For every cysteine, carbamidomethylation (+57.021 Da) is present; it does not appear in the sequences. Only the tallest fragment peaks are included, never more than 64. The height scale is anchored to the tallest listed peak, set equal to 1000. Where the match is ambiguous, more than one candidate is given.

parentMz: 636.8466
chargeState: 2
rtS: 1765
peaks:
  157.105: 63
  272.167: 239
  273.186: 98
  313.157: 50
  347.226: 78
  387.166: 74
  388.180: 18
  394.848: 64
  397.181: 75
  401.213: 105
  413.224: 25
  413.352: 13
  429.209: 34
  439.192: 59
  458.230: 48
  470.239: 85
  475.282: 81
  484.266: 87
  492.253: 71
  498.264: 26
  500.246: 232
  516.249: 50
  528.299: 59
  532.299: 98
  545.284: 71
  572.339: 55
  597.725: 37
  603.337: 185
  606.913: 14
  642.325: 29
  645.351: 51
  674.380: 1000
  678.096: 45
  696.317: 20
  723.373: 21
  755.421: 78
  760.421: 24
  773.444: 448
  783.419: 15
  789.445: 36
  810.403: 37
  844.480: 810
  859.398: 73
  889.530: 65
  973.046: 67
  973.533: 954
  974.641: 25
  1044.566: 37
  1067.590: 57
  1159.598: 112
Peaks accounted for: 347.23 y3, 475.28 y5, 532.30 y6, 603.34 y7, 674.38 y8, 773.44 y9, 844.48 y10, 1159.60 y12, 429.21 b3, 500.25 b4, 723.37 b7-H2O, 401.21 a3
Best match: LWEAVAAGAGSLK (99%)
Mods: none | Elemental formula: C58H93N15O17 | Backbone bonds with an ion: 8 of 12 | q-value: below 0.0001 | Organism: Periconia digitata | Order taken from the database: W2-E3, A9-G10, S11-K13

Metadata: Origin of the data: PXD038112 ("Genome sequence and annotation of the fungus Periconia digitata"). Sample: Periconia digitata. Conditions of this sample: strain: Y3 (CNCM I-4278); material: mycelium. Enzymatic digestion was performed using trypsin. The data come from timsTOF Pro.